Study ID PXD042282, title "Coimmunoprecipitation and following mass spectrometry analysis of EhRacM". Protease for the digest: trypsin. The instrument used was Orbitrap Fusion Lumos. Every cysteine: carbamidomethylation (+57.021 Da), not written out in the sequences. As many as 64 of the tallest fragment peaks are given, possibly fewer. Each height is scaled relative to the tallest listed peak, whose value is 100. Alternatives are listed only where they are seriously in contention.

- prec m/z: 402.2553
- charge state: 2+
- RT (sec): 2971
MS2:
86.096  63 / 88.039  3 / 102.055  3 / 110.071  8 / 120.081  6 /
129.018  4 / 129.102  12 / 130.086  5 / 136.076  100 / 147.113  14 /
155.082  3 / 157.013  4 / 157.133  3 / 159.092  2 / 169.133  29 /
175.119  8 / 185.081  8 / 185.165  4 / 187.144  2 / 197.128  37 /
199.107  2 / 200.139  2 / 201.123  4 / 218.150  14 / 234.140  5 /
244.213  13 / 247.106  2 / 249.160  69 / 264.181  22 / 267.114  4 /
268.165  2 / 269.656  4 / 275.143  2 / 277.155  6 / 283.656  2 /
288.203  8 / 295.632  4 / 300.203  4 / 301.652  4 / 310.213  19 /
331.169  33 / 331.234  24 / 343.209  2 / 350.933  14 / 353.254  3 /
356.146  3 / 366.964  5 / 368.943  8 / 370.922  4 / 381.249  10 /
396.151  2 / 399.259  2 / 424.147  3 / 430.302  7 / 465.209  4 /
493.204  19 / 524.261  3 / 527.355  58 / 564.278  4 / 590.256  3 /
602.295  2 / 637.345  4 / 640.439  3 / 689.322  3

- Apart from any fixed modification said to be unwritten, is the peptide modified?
  No, nothing to report.

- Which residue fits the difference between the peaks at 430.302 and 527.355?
  For a gap of 97.053, the match is proline (P), with residue mass 97.053.

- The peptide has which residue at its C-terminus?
  The residue is lysine (K).

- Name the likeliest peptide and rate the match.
  YLPVIAK
Estimated probability: 99%

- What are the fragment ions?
  147.113 [y(1)+ +K], 218.150 [y(2)+ +A], 331.234 [y(3)+ +I], 430.302 [y(4)+ +V], 527.355 [y(5)+ +P], 264.181 [y(5)++], 640.439 [y(6)+ +L], 277.155 [b(2)+ +YL], 129.102 [y(1)-H2O+], 130.086 [y(1)-NH3+], 200.139 [y(2)-H2O+], 201.123 [y(2)-NH3+], 249.160 [a(2)+], 169.133 [PV-CO internal], 197.128 [PV internal], 310.213 [LPV internal], 381.249 [PVIA internal], 86.096 [immonium L/I], 136.076 [immonium Y]